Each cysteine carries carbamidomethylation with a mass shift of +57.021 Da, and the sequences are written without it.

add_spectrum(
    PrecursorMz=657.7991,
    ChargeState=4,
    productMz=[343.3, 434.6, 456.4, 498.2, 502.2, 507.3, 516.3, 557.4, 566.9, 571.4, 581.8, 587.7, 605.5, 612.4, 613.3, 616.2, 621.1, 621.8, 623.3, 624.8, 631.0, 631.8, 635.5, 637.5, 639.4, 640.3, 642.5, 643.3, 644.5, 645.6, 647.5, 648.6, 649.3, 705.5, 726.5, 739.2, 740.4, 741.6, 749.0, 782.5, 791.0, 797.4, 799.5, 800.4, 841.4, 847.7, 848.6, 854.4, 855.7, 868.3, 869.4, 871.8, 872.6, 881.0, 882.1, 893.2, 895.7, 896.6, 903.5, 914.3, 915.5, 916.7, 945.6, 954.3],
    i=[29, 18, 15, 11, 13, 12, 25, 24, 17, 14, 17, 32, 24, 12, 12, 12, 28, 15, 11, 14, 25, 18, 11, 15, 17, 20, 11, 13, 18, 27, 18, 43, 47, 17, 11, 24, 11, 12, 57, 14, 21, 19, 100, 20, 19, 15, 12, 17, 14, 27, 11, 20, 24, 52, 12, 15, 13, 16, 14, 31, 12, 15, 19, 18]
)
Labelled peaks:
* 739.2 = y6
* 705.5 = y12 2+
* 749.0 = y13 2+
* 799.5 = y14 2+
* 881.0 = y15 2+
* 587.7 = y15 3+
* 916.7 = y16 2+
* 797.4 = b7
* 868.3 = b8
* 516.3 = b9 2+
* 566.9 = b10 2+
* 945.6 = b17 2+
* 616.2 = b6-H2O
* 740.4 = y6 isotope
* 869.4 = b8 isotope
Top candidate: TRDM[Oxidation]GGYAYTSDFTHAVIDNLQH, near certain
Molecular formula: C113H166N32O39S
Calculated monoisotopic mass: 2627.1711 Da
Bonds covered: 6 of 22
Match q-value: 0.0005

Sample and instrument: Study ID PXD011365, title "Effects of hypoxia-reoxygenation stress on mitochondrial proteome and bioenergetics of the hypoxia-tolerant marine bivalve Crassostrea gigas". The origin of the sample is Magallana gigas. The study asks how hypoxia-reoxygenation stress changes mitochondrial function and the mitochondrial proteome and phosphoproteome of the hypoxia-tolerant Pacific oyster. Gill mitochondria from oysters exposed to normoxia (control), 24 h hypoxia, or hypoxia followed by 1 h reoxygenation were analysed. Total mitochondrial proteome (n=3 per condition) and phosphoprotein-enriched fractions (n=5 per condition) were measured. Sample conditions: material: gill mitochondria; extract: phosphoprotein-enriched mitochondrial proteins. Enzymatic digestion was performed using trypsin. Fragments were measured at unit resolution, so match them within 0.5 m/z.